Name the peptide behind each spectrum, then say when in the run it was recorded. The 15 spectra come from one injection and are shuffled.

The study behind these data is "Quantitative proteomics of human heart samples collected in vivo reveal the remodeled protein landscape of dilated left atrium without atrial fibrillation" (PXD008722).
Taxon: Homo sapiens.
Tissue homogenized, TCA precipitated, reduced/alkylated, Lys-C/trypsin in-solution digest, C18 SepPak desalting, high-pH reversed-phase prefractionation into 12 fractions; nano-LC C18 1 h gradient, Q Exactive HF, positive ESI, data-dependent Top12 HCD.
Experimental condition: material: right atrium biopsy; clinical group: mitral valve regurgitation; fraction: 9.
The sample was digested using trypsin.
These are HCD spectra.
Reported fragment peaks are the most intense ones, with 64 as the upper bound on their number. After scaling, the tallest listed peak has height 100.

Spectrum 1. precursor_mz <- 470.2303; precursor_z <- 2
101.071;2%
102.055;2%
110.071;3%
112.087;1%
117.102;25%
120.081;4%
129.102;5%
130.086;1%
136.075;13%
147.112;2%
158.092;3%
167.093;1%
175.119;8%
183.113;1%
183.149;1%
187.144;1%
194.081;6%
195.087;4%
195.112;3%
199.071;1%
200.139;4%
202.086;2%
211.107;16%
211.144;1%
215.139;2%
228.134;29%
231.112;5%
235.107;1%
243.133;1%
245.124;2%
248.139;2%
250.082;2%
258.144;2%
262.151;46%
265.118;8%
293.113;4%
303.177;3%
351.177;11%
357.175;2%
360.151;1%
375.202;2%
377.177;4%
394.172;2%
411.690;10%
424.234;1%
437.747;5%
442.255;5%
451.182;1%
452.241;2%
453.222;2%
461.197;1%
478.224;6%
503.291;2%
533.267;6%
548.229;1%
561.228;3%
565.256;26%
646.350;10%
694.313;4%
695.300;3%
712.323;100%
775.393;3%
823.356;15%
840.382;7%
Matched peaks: y1 +R = 175.119, y2 +S = 262.151, y3 +D = 377.177, y4 +T = 478.224, y5 +S = 565.256, y6 +F = 712.323, y7 +Q = 840.382, b2 +VQ = 228.134, b3 +F = 375.202, y1-NH3 = 158.092, y2-NH3 = 245.124, y3-NH3 = 360.151, y4-NH3 = 461.197, y5-NH3 = 548.229, y6-H2O = 694.313, y6-NH3 = 695.300, y7-NH3 = 823.356, y7-H2O^2 = 411.690, b2-NH3 = 211.107, a2 = 200.139, int. FS = 235.107, int. FSTD = 451.182, imm(Q) = 101.071, imm(R-NH3) = 112.087, imm(F) = 120.081
Proposed sequence: VQFSTDSR
Estimated confidence: 99%
RT (min): 15.5

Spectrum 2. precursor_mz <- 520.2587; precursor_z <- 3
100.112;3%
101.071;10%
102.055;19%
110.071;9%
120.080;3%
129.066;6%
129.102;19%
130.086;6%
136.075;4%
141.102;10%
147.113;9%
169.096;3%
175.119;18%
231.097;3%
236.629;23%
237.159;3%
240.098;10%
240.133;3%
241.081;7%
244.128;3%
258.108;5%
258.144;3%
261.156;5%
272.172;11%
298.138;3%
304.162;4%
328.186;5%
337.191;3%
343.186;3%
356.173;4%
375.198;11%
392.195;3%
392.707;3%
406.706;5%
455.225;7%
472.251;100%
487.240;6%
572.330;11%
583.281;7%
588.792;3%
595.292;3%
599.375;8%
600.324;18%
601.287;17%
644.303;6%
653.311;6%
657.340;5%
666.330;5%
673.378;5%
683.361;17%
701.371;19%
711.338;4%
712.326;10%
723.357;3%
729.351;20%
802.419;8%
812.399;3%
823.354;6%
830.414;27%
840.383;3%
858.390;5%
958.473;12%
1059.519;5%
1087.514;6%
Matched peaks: y1 +R = 175.119, y2 +E = 304.162, y3 +A = 375.198, y4 +P = 472.251, y4^2 = 236.629, y5 +E = 601.287, y6 +Q = 729.351, y7 +E = 858.390, b2 +WR = 343.186, b4 +GS = 487.240, b5 +L = 600.324, b6 +T = 701.371, b7 +E = 830.414, b8 +Q = 958.473, b9 +E = 1087.514, y4-NH3 = 455.225, y5-H2O = 583.281, y6-H2O = 711.338, y6-NH3 = 712.326, y6-H2O^2 = 356.173, y7-H2O = 840.383, b6-H2O = 683.361, b7-H2O = 812.399, b7-H2O^2 = 406.706, a5 = 572.330, a6 = 673.378, a7 = 802.419, a9 = 1059.519, int. PA-CO = 141.102, int. PA = 169.096, int. TE = 231.097, int. EQ-H2O = 240.098, int. GSL-H2O = 240.133, int. EQ = 258.108, int. GSL = 258.144, int. EPA = 298.138, imm(Q) = 101.071, imm(E) = 102.055
Proposed sequence: WRGSLTEQEPAER
Estimated confidence: 95%
RT (min): 22.0

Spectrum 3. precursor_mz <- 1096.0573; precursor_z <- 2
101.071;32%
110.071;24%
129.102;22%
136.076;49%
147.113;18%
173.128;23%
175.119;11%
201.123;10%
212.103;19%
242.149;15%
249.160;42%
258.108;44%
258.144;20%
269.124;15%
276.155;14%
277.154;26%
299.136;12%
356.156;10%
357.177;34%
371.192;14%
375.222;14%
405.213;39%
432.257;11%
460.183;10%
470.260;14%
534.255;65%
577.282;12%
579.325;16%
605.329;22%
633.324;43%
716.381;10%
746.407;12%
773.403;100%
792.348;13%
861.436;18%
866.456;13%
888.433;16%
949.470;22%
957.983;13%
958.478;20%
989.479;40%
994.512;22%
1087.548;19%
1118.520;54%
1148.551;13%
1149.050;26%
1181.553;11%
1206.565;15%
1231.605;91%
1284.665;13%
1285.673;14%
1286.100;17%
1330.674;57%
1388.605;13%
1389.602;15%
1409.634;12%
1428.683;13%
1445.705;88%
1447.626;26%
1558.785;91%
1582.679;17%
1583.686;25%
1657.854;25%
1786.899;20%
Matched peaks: y1 +K = 147.113, y2 +E = 276.155, y3 +R = 432.257, y4 +F = 579.325, y5 +H = 716.381, y6 +G = 773.403, y7 +D = 888.433, y8 +T = 989.479, y9 +E = 1118.520, y10 +L = 1231.605, y11 +V = 1330.674, y12 +D = 1445.705, y13 +I = 1558.785, y14 +V = 1657.854, y15 +E = 1786.899, y16^2 +Q = 957.983, b2 +YL = 277.154, b3 +Q = 405.213, b4 +E = 534.255, b5 +V = 633.324, b6 +I = 746.407, b7 +D = 861.436, b16^2 = 958.478, y1-H2O = 129.102, y2-H2O = 258.144, y12-NH3 = 1428.683, b11-H2O = 1285.673, b16-H2O^2 = 949.470, a2 = 249.160, a5 = 605.329, precursor-NH3^2 = 1087.548, int. LQ = 242.149, int. QE = 258.108, int. QEV = 357.177, int. LQE = 371.192, int. LQEV = 470.260, imm(Q) = 101.071, imm(H) = 110.071, imm(Y) = 136.076
Proposed sequence: YLQEVIDVLETDGHFREK
Estimated confidence: 99%
RT (min): 53.7

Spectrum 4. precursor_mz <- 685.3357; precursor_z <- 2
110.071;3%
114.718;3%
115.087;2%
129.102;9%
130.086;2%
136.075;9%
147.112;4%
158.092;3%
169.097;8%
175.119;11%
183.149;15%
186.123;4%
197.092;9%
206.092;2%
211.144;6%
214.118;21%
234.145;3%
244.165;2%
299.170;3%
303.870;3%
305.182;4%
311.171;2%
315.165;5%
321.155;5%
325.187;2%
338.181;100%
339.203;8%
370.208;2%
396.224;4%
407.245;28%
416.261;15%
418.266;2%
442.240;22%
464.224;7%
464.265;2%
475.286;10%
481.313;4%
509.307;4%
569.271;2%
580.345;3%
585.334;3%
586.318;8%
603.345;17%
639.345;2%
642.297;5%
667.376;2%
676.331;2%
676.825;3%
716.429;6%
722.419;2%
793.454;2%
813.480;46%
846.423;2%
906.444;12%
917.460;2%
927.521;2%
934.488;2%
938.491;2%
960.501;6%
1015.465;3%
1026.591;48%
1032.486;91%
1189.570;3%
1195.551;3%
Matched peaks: y1 +R = 175.119, y2 +Y = 338.181, y7 = 906.444, b4 = 464.224, b7 +PVW = 846.423, b8 +A = 917.460, b9 +D = 1032.486, b10 +Y = 1195.551, y1-NH3 = 158.092, y2-NH3 = 321.155, y10-NH3 = 1189.570, b9-NH3 = 1015.465, precursor-H2O^2 = 676.331, precursor-NH3^2 = 676.825, int. PVWAD = 569.271, imm(Y) = 136.075
Proposed sequence: YGSRPVWADYR
Estimated confidence: 99%
RT (min): 29.5

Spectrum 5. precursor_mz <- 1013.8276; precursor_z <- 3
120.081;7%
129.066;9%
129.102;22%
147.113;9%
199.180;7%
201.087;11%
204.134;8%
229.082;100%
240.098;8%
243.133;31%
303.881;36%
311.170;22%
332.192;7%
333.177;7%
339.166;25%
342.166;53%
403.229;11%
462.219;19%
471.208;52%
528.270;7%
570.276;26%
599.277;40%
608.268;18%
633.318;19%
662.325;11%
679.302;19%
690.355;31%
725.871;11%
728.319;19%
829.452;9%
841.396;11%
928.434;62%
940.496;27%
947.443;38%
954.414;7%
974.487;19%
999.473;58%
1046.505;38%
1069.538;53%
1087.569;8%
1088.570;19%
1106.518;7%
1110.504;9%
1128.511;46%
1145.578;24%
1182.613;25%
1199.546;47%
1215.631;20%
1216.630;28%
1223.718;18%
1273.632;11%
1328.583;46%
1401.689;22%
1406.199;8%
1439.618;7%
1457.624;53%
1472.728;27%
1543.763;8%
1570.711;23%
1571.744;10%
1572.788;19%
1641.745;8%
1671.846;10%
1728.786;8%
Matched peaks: y1 +K = 147.113, y2 +G = 204.134, y3 +E = 333.177, y4 +E = 462.219, y5 +H = 599.277, y6 +E = 728.319, y7 +L = 841.396, y8 +S = 928.434, y9 +A = 999.473, y10 +E = 1128.511, y11 +A = 1199.546, y12 +E = 1328.583, y13 +E = 1457.624, y14 +L = 1570.711, y15 +A = 1641.745, y1-H2O = 129.102, y10-H2O = 1110.504, y13-H2O = 1439.618, b2-H2O^2 = 120.081, b10-NH3 = 1182.613
Proposed sequence: KQVEQEKSELQAALEEAEASLEHEEGK
Estimated confidence: 99%
Further peaks fit a co-eluting peptide: QQVEGTAQEAVSAAGAAAQQVVDQATEAGQK (3+, m/z 1014.50): y3 = 332.192, y4 = 403.229, y6 = 633.318, y9 = 947.443, y10 = 1046.505, y11 = 1145.578, y12 = 1273.632, y13 = 1401.689, y14 = 1472.728, y15 = 1543.763
RT (min): 57.4

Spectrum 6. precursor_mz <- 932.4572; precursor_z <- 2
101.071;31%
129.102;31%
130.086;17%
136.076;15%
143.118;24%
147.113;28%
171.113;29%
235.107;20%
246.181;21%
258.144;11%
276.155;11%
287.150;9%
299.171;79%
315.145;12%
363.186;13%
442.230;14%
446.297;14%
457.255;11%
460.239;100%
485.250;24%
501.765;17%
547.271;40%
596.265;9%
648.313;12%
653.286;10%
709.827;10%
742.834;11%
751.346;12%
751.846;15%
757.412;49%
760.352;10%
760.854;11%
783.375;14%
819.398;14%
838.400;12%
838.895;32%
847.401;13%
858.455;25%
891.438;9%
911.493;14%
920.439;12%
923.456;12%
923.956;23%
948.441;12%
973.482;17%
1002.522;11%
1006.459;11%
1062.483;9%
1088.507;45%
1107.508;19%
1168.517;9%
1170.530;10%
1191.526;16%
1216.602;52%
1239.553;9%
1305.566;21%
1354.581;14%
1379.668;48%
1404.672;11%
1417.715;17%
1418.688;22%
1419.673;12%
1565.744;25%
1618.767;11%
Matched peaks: y1 +K = 147.113, y2 +E = 276.155, y3 +S = 363.186, y4 +P = 460.239, y5 +S = 547.271, y7 +PL = 757.412, y8 +T = 858.455, y9 +D = 973.482, y10 +D = 1088.507, y11 +K = 1216.602, y12 +Y = 1379.668, y13 +W = 1565.744, y13^2 = 783.375, y14^2 +Q = 847.401, b2 +AV = 171.113, b3 +Q = 299.171, b4 +W = 485.250, b5 +Y = 648.313, b7 +KD = 891.438, b8 +D = 1006.459, b9 +T = 1107.508, b12 +PLS = 1404.672, y1-H2O = 129.102, y1-NH3 = 130.086, y2-H2O = 258.144, y4-H2O = 442.230, y14-H2O^2 = 838.400, y14-NH3^2 = 838.895, a2 = 143.118, a4 = 457.255, precursor-H2O^2 = 923.456, int. QW-CO = 287.150, int. QW = 315.145, imm(Q) = 101.071, imm(Y) = 136.076, precursor-H2O^2 isotope = 923.956
Proposed sequence: AVQWYKDDTPLSPSEK
Estimated confidence: 99%
Further peaks fit a co-eluting peptide: RVTFEADENENITVVK (2+, m/z 932.48): y2 = 246.181, y4 = 446.297, b7 = 819.398, b8 = 948.441, b9 = 1062.483, b10 = 1191.526, b11 = 1305.566, b14 = 1618.767
RT (min): 35.2

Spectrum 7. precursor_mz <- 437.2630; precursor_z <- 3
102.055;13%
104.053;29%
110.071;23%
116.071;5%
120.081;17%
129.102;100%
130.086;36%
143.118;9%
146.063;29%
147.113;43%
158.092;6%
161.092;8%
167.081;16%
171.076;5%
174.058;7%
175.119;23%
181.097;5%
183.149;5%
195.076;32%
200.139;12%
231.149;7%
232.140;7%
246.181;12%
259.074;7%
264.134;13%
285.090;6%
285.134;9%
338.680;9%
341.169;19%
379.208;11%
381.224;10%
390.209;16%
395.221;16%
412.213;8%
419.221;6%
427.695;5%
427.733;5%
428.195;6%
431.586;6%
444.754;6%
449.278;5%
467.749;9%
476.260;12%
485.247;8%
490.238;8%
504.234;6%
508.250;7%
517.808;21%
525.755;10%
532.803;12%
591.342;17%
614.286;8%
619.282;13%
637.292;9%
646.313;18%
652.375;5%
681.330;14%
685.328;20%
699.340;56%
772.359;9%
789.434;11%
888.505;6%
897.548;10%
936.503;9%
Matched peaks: y1 +K = 147.113, y2 +V = 246.181, y8 = 897.548, y8^2 = 449.278, y9^2 +H = 517.808, y10^2 +F = 591.342, b7^2 = 427.733, b8^2 +P = 476.260, b9^2 +I = 532.803, y1-H2O = 129.102, y1-NH3 = 130.086, b3-H2O = 395.221, b7-NH3^2 = 419.221, b8-NH3^2 = 467.749, precursor-NH3^3 = 431.586, imm(H) = 110.071, imm(F) = 120.081
Proposed sequence: KFHGDRIPIVK
Estimated confidence: 99%
RT (min): 18.6

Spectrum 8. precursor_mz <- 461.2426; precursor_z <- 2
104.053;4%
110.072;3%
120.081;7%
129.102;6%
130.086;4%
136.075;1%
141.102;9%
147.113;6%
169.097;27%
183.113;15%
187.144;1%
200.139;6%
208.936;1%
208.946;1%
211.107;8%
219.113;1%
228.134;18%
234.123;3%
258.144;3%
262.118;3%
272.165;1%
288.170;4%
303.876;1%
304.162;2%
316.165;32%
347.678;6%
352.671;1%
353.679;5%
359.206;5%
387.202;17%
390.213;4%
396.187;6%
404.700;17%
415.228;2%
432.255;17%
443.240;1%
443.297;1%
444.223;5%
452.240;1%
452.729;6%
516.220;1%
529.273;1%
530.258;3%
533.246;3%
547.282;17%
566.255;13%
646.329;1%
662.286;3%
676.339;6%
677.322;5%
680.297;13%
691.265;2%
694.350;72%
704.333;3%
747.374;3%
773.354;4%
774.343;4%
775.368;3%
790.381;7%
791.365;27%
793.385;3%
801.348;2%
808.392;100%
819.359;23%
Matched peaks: y1 +K = 147.113, y3 +RE = 432.255, y4 +D = 547.282, y5 +F = 694.350, y5^2 = 347.678, y6 +N = 808.392, y6^2 = 404.700, b2 +IN = 228.134, b5 +FDR = 646.329, b6 +E = 775.368, y1-H2O = 129.102, y1-NH3 = 130.086, y2-H2O = 258.144, y3-NH3 = 415.228, y4-H2O = 529.273, y4-NH3 = 530.258, y5-H2O = 676.339, y5-NH3 = 677.322, y6-H2O = 790.381, y6-NH3 = 791.365, y6-NH3^2 = 396.187, b2-NH3 = 211.107, a2 = 200.139, a6 = 747.374, precursor-H2O^2 = 452.240, precursor-NH3^2 = 452.729, int. NF-CO = 234.123, int. NF = 262.118, int. NFDR = 533.246, imm(F) = 120.081
Proposed sequence: INFDREK
Estimated confidence: 99%
RT (min): 13.3

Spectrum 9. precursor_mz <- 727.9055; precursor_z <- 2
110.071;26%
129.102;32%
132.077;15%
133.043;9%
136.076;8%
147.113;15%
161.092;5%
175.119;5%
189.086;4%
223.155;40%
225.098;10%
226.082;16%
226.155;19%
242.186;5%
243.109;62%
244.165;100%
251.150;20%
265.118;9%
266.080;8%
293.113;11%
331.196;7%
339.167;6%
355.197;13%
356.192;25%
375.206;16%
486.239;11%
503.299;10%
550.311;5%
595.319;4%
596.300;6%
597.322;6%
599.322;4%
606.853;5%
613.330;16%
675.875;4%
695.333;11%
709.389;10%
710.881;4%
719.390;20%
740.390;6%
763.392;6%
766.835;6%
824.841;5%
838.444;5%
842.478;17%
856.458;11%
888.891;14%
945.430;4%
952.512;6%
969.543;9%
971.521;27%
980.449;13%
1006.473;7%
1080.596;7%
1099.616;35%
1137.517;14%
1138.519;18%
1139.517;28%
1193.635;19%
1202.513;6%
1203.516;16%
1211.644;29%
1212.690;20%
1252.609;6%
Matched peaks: y1 +K = 147.113, y2 +P = 244.165, y3 +M = 375.206, y4 +K = 503.299, y7 +LPE = 842.478, y8 +E = 971.521, y9 +K = 1099.616, y9^2 = 550.311, y10 +L = 1212.690, y10^2 = 606.853, b2 +NQ = 243.109, b3 +L = 356.192, b5 +KE = 613.330, b8 +LPE = 952.512, b9 +K = 1080.596, b10 +M = 1211.644, y1-H2O = 129.102, y2-H2O = 226.155, b2-H2O = 225.098, b2-NH3 = 226.082, b3-NH3 = 339.167, b5-H2O = 595.319, b5-NH3 = 596.300, b6-NH3 = 709.389, b6-NH3^2 = 355.197, b10-H2O = 1193.635, b10-H2O^2 = 597.322, precursor-NH3^2 = 719.390, int. LK = 242.186, int. PEKM = 486.239
Proposed sequence: NQLKELPEKMPK
Estimated confidence: 99%
RT (min): 23.0

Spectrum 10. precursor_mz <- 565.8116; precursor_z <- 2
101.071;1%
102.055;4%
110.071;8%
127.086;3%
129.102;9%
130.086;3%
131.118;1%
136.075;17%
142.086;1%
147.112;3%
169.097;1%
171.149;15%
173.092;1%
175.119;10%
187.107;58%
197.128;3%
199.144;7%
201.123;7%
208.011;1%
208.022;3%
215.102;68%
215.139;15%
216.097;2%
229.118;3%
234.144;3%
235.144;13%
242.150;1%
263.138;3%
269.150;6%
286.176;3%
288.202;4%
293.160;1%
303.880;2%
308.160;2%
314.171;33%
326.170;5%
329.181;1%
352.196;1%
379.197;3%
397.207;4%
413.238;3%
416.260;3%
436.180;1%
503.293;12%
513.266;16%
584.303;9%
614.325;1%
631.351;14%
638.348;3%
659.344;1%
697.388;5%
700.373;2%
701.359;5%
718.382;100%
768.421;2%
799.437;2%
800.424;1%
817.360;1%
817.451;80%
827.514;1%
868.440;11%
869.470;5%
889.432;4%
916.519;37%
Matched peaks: y1 +R = 175.119, y2 +L = 288.202, y3 +Q = 416.260, y4 +S = 503.293, y5 +Q = 631.351, y6 +S = 718.382, y7 +V = 817.451, y8 +V = 916.519, b2 +DV = 215.102, b3 +V = 314.171, b4 +V = 413.238, y5-NH3 = 614.325, y6-H2O = 700.373, y6-NH3 = 701.359, y7-H2O = 799.437, y7-NH3 = 800.424, a2 = 187.107, a3 = 286.176, int. VV-CO = 171.149, int. VV = 199.144, int. SQ = 216.097, int. QL = 242.150, int. SQL = 329.181, imm(Q) = 101.071
Proposed sequence: DVVVSQSQLR
Estimated confidence: 99%
RT (min): 25.1

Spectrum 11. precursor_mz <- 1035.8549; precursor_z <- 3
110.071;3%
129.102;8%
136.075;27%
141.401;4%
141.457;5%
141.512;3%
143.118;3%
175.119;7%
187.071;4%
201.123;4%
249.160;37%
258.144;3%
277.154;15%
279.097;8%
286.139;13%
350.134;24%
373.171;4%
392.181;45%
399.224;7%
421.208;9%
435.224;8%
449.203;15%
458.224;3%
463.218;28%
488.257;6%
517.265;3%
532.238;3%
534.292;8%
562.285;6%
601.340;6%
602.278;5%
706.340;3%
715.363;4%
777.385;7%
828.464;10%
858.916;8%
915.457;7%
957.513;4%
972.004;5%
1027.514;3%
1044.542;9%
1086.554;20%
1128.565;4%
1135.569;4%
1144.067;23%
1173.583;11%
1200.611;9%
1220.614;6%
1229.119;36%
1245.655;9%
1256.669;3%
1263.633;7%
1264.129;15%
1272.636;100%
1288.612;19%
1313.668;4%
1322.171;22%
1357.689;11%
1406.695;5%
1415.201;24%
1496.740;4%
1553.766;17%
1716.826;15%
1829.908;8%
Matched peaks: y1 +R = 175.119, y4 +NQA = 488.257, y5 +L = 601.340, y7 +NL = 828.464, y8 +E = 957.513, y9 +S = 1044.542, y10 +E = 1173.583, y11 +D = 1288.612, y13 +HK = 1553.766, y13^2 = 777.385, y14 +Y = 1716.826, y14^2 = 858.916, y15 +I = 1829.908, y15^2 = 915.457, y16^2 +I = 972.004, y18^2 +TQ = 1086.554, y19^2 +D = 1144.067, y20^2 +I = 1200.611, y21^2 +G = 1229.119, y22^2 +S = 1272.636, y23^2 +V = 1322.171, y24^2 +A = 1357.689, y25^2 +D = 1415.201, y26^2 +Y = 1496.740, b2 +IY = 277.154, b3 +D = 392.181, b4 +A = 463.218, b5 +V = 562.285, b7 +SG = 706.340, y9-NH3 = 1027.514, y21-NH3^2 = 1220.614, y22-H2O^2 = 1263.633, y22-NH3^2 = 1264.129, y23-NH3^2 = 1313.668, y25-NH3^2 = 1406.695, a2 = 249.160, a4 = 435.224, a5 = 534.292, int. DA = 187.071, int. AVS = 258.144, int. YD = 279.097, int. DAV = 286.139, int. YDA = 350.134, int. KDE = 373.171, int. YDAV = 449.203, int. IDTQ = 458.224, imm(H) = 110.071, imm(Y) = 136.075
Proposed sequence: IYDAVSGIDTQIIYHKDESENLLNQAR
Estimated confidence: 99%
RT (min): 52.1

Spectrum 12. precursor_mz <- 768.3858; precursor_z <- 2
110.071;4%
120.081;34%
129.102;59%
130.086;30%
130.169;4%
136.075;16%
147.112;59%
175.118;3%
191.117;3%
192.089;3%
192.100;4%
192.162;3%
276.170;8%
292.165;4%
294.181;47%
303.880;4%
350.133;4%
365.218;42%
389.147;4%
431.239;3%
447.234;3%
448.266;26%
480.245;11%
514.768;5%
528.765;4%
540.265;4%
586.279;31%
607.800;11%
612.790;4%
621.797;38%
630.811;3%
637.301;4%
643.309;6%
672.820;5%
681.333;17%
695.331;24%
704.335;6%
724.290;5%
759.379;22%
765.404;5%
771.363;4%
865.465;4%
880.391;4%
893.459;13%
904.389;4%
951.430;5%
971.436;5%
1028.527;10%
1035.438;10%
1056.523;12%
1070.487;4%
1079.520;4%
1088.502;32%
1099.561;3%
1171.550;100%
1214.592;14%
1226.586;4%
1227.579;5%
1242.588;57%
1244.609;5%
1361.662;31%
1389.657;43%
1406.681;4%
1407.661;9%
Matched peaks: y1 +K = 147.112, y2 +F = 294.181, y3 +A = 365.218, y4 +D = 480.245, y5 +Y = 643.309, y7 +GA = 771.363, y10 +PGY = 1088.502, y11 +R = 1244.609, b2 +YK = 292.165, b3 +R = 448.266, b6 +PGY = 765.404, b8 +GA = 893.459, b8^2 = 447.234, b9 +Y = 1056.523, b9^2 = 528.765, b10 +D = 1171.550, b10^2 = 586.279, b11 +A = 1242.588, b11^2 = 621.797, b12 +F = 1389.657, b12^2 = 695.331, y1-H2O = 129.102, y1-NH3 = 130.086, y2-H2O = 276.170, y10-H2O = 1070.487, y11-H2O = 1226.586, y11-NH3 = 1227.579, b3-NH3 = 431.239, b11-H2O^2 = 612.790, a8 = 865.465, a9 = 1028.527, a11 = 1214.592, a12 = 1361.662, precursor-H2O^2 = 759.379, int. AYD = 350.133, imm(F) = 120.081, imm(Y) = 136.075
Proposed sequence: YKRPGYGAYDAFK
Estimated confidence: 98%
RT (min): 24.2

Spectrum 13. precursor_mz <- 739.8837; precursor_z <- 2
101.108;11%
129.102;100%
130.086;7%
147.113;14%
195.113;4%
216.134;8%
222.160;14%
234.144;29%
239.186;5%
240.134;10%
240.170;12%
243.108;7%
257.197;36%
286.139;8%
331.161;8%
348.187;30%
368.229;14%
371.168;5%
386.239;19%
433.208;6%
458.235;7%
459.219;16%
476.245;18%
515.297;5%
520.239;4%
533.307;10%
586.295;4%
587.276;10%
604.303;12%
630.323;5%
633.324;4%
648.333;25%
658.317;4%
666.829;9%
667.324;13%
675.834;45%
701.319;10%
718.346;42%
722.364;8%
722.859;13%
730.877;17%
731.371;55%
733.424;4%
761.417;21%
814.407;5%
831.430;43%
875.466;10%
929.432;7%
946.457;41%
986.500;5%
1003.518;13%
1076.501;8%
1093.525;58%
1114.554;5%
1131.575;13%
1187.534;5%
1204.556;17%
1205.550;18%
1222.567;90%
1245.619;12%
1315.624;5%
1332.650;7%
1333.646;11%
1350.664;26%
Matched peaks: y1 +K = 147.113, y2 +S = 234.144, y3 +N = 348.187, y4 +Q = 476.245, y5 +Q = 604.303, y6 +N = 718.346, y7 +I = 831.430, y8 +D = 946.457, y9 +F = 1093.525, y10 +E = 1222.567, y11 +K = 1350.664, y11^2 = 675.834, b2 +KK = 257.197, b3 +E = 386.239, b4 +F = 533.307, b5 +D = 648.333, b6 +I = 761.417, b7 +N = 875.466, b8 +Q = 1003.518, b9 +Q = 1131.575, b10 +N = 1245.619, b11 +S = 1332.650, b11^2 = 666.829, y1-H2O = 129.102, y1-NH3 = 130.086, y2-H2O = 216.134, y3-NH3 = 331.161, y4-H2O = 458.235, y4-NH3 = 459.219, y5-H2O = 586.295, y5-NH3 = 587.276, y6-NH3 = 701.319, y7-NH3 = 814.407, y8-NH3 = 929.432, y9-NH3 = 1076.501, y10-H2O = 1204.556, y10-NH3 = 1205.550, y11-NH3 = 1333.646, y11-NH3^2 = 667.324, b2-H2O = 239.186, b2-NH3 = 240.170, b3-H2O = 368.229, b4-H2O = 515.297, b5-H2O = 630.323, b8-NH3 = 986.500, b9-NH3 = 1114.554, b11-NH3 = 1315.624, b11-NH3^2 = 658.317, a1 = 101.108, a6 = 733.424, precursor-H2O^2 = 730.877, precursor-NH3^2 = 731.371, int. NQ = 243.108, int. NQQ = 371.168, int. KEFD = 520.239
Proposed sequence: KKEFDINQQNSK
Estimated confidence: 99%
RT (min): 10.5

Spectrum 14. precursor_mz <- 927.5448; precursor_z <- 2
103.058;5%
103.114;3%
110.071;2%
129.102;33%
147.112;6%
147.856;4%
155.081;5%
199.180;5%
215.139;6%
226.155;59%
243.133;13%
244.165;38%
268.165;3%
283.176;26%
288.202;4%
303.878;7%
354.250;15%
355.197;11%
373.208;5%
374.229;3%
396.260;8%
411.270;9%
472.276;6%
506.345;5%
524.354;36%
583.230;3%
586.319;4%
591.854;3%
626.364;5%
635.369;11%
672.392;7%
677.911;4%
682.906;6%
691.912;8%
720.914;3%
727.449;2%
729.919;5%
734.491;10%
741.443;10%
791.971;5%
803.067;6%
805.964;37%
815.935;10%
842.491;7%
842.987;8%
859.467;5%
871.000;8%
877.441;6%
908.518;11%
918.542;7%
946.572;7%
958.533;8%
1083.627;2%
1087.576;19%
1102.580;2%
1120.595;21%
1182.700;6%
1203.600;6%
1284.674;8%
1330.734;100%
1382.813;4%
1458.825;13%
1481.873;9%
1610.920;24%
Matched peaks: y1 +K = 147.112, y2 +P = 244.165, y3 +E = 373.208, y4 +V = 472.276, y6 +SI = 672.392, y8 +HV = 908.518, y10 +PD = 1120.595, y12 +PL = 1330.734, y13 +K = 1458.825, y13^2 = 729.919, y15^2 +PK = 842.491, y16^2 +G = 871.000, b3 +IGP = 268.165, b4 +K = 396.260, b5 +K = 524.354, b7 +PL = 734.491, b9 +PD = 946.572, b10 +H = 1083.627, b11 +V = 1182.700, b11^2 = 591.854, b12^2 +S = 635.369, b13 +I = 1382.813, b13^2 = 691.912, b14 +V = 1481.873, b14^2 = 741.443, b15 +E = 1610.920, b15^2 = 805.964, y1-H2O = 129.102, y2-H2O = 226.155, y3-H2O = 355.197, y10-H2O = 1102.580, y13-H2O^2 = 720.914, b5-H2O = 506.345, b12-H2O^2 = 626.364, b13-H2O^2 = 682.906, precursor-H2O^2 = 918.542, int. GP = 155.081, int. GPK = 283.176, int. PKK = 354.250, int. GPKK = 411.270, imm(H) = 110.071, y15^2 isotope = 842.987
Proposed sequence: IGPKKPLPDHVSIVEPK
Estimated confidence: 99%
RT (min): 27.6

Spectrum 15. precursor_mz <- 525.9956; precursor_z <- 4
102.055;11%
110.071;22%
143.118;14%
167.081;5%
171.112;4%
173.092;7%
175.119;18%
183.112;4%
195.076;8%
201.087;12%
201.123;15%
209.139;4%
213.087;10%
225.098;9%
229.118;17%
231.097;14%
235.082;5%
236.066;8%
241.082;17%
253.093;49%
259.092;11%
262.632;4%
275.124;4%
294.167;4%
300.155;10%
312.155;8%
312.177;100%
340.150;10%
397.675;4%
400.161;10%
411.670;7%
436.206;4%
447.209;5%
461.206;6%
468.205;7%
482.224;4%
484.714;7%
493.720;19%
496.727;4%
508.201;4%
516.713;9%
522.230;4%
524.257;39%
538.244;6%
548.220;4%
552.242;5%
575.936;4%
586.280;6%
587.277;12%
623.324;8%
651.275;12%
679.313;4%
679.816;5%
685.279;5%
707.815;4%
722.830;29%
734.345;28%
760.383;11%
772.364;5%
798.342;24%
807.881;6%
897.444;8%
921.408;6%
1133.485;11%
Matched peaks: y1 +R = 175.119, y2 +H = 312.177, y4 +PD = 524.257, y4^2 = 262.632, y5 +V = 623.324, y6 +H = 760.383, y7 +H = 897.444, y9^2 +HH = 586.280, y11^2 +GE = 679.313, y12^2 +S = 722.830, y12^3 = 482.224, y13^2 +V = 772.364, y14^2 +A = 807.881, b2 +EE = 259.092, y2-H2O = 294.167, b2-H2O = 241.082, b3-H2O = 340.150, a1 = 102.055, a2 = 231.097, int. AV-CO = 143.118, int. AV = 171.112, int. EA-CO = 173.092, int. EA = 201.087, int. EV-CO = 201.123, int. PD = 213.087, int. DH-CO = 225.098, int. EV = 229.118, int. DH = 253.093, int. HH = 275.124, int. VEA = 300.155, int. VPD = 312.155, imm(H) = 110.071, y11^2 isotope = 679.816
Proposed sequence: EEVEAVSGEHHHHVPDHR
Estimated confidence: 99%
RT (min): 10.1